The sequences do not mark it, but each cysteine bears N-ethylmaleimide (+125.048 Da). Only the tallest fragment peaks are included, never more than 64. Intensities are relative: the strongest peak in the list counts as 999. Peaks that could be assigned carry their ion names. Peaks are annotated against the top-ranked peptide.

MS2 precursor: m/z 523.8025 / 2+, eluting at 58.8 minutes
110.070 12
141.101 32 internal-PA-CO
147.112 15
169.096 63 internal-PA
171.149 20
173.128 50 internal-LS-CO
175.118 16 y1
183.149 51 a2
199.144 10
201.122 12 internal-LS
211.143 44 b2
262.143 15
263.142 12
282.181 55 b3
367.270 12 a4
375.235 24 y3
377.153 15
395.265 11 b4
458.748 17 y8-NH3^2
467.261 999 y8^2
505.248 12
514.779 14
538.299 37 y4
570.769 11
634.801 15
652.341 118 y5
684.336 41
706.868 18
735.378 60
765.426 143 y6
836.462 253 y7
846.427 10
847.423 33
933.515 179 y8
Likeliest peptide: IPALNYLSR 0.99
Formula: C48H79N13O13; Calculated mass: 1045.5920 Da; Precursor mass error: -1.5 ppm; Explained intensity: 87%; Backbone bonds with an ion: 7 of 8; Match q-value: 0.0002

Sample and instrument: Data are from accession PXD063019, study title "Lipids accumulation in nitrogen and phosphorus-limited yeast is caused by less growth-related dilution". Species listed for the study: Yarrowia lipolytica and Rhodotorula toruloides. Conditions of this sample: strain: IFO0880; material: cells; method: label-free data-dependent acquisition, Orbitrap Fusion Lumos. The digest was prepared with trypsin. Fragmented by HCD.